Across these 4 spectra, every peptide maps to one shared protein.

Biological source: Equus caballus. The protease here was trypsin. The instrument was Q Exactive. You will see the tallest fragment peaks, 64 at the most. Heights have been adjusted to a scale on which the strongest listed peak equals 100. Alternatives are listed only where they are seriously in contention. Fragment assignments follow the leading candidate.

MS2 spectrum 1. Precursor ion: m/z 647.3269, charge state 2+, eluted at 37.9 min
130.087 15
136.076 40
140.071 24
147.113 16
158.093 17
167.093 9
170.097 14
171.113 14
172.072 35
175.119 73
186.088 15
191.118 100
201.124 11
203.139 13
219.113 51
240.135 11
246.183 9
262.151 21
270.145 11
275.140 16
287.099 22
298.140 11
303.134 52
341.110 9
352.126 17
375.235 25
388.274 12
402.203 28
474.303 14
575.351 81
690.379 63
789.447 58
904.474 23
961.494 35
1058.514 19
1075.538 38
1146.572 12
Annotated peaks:
191.12,a2
575.35,y5
175.12,y1
690.38,y6
789.45,y7
219.11,b2
1075.54,y10
961.49,y9
172.07,internal NG
375.24,y3
904.47,y8
287.10,internal NGD
262.15,y2
1058.51,y10-NH3
158.09,y1-NH3
186.09,internal AN
474.30,y4
1146.57,y11
201.12,internal TV
Sequence: FANGDVDTVLSR (prob. 0.99)

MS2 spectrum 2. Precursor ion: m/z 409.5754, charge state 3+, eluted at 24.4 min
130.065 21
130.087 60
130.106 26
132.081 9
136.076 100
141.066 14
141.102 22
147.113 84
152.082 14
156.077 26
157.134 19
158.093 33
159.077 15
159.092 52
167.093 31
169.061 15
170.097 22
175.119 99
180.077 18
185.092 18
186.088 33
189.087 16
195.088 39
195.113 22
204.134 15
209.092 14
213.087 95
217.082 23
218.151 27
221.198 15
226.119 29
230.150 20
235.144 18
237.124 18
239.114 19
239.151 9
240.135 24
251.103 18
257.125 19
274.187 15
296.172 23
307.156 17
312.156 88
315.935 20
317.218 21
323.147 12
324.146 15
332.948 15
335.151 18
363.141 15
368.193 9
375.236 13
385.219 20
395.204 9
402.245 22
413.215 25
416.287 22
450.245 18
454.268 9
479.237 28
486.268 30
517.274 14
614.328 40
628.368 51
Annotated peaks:
147.11,y1
130.09,y1-NH3
628.37,y6
486.27,b5
218.15,y2
416.29,y4
317.22,y3
230.15,b2
Sequence: TKGQALPDVVAK (prob. 0.99)

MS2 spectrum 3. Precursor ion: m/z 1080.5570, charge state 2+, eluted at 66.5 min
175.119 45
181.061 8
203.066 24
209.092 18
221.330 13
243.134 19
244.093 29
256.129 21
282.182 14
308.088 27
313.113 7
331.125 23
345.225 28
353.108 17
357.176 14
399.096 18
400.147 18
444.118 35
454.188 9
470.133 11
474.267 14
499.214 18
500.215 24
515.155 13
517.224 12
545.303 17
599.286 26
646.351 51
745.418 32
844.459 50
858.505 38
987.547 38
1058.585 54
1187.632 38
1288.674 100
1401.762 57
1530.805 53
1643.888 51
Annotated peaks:
1288.67,y12
1401.76,y13
1058.59,y10
1530.81,y14
1643.89,y15
646.35,y6
175.12,y1
987.55,y9
1187.63,y11
858.51,y8
745.42,y7
244.09,b3
345.23,y3
203.07,internal DS
331.13,b4
243.13,internal LE
400.15,b5-H2O
499.21,b6-H2O
545.30,y5
474.27,y4
517.22,b6
313.11,b4-H2O
Sequence: GADSSVLELTEAELVTAEAVR (prob. 0.99)

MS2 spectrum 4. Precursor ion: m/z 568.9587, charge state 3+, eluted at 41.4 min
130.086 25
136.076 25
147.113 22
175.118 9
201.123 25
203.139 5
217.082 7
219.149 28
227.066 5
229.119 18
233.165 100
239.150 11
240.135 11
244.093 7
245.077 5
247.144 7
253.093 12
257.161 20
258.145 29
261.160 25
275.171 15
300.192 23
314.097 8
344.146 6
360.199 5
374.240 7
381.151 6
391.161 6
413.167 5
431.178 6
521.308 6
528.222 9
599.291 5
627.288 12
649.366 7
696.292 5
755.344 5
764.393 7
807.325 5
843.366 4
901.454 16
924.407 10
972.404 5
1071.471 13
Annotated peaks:
233.17,a2
258.15,y2-NH3
219.15,internal FV-CO
130.09,y1-NH3
261.16,b2
201.12,internal SI
147.11,y1
257.16,y2-H2O
229.12,internal VE
901.45,y7
275.17,y2
253.09,internal HD
528.22,internal HDQF
649.37,y5
247.14,internal FV
217.08,internal ED-CO
244.09,internal DQ
374.24,y3
764.39,y6
381.15,internal HDQ
391.16,internal DQF
521.31,y4
431.18,internal VEDS
344.15,internal VED
245.08,internal ED
227.07,internal ED-H2O
Sequence: LFVEDSIHDQFVQK (prob. 0.99)

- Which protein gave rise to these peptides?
  10-formyltetrahydrofolate dehydrogenase (ALDH1L1, H9H007).

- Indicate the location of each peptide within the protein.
  TKGQALPDVVAK (61-72), GADSSVLELTEAELVTAEAVR (320-340), LFVEDSIHDQFVQK (725-738), FANGDVDTVLSR (827-838).

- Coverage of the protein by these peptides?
  The peptides include 59 of the 914 residues of the protein (6%).